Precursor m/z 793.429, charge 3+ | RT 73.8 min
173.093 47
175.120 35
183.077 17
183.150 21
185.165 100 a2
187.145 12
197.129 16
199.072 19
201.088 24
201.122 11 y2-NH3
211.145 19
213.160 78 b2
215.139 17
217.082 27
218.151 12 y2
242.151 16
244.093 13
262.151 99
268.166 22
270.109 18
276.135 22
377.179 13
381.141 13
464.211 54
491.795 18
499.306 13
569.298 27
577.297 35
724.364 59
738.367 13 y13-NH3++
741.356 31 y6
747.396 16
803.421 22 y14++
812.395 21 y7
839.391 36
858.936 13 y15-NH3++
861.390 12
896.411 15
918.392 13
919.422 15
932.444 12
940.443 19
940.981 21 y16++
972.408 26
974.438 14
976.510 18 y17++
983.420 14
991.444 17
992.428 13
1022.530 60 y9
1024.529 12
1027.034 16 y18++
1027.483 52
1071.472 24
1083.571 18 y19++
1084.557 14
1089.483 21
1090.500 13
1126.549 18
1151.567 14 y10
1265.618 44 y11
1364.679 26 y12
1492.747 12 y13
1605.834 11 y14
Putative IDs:
1. LVLTAFQLQVNEPLAHQEEAK (99%)
Monoisotopic mass: 2377.2642 Da
Matched intensity: 34%
Cleavages seen: 13 of 20
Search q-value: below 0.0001
Precursor neutral mass: 2377.265 Da

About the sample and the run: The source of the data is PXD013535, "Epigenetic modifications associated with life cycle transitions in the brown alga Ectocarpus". The sample under study is from Ectocarpus siliculosus. Recorded for this sample: strain: Ec32; material: histones from isolated nuclei; extract: acid-extracted histones, SDS-PAGE gel band, protease digest. Digestion was done with trypsin. Instrument used: Q Exactive HF-X. Fragmentation used: HCD.